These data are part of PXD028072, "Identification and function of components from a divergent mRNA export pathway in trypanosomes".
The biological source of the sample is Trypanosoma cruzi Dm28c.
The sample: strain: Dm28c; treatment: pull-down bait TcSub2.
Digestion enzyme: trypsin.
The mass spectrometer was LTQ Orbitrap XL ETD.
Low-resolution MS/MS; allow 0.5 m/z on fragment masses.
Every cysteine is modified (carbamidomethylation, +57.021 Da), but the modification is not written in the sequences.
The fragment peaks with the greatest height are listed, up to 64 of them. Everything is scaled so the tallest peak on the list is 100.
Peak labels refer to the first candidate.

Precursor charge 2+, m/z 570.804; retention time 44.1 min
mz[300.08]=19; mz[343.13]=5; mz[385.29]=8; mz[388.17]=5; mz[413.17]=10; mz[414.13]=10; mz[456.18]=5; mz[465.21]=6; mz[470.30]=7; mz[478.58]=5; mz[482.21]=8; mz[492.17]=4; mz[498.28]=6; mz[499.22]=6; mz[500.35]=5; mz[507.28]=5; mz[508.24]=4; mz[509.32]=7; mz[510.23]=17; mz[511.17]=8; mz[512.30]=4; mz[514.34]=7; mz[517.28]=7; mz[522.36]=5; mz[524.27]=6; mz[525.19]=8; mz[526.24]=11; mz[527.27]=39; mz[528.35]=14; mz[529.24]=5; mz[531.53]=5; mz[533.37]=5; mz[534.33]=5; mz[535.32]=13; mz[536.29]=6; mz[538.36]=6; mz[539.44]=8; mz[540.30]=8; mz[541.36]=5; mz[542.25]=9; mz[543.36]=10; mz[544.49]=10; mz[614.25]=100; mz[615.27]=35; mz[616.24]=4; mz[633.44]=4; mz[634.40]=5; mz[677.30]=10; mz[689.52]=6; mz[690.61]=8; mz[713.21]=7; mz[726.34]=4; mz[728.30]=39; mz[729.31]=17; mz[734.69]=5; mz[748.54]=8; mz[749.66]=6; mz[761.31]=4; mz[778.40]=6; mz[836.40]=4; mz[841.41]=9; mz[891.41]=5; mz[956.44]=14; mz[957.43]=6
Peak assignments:
300.08	b3
388.17	y3
413.17	b4
510.23	b5-NH3
511.17	b5-NH3 M+1
517.28	y4
526.24	y9-H2O(2+)
527.27	b5
528.35	b5 M+1
535.32	y9(2+)
614.25	y5
615.27	y5 M+1
728.30	y6
729.31	y6 M+1
841.41	y7
956.44	y8
957.43	y8 M+1
Assignment: ALDLNPENVR
Confidence in the match: 99%
Not ruled out: none
Modified residues: none
Monoisotopic mass: 1139.5935 Da
Explained intensity: 56%
Bond coverage: 7 of 9
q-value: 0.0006
Measured neutral mass: 1139.593 Da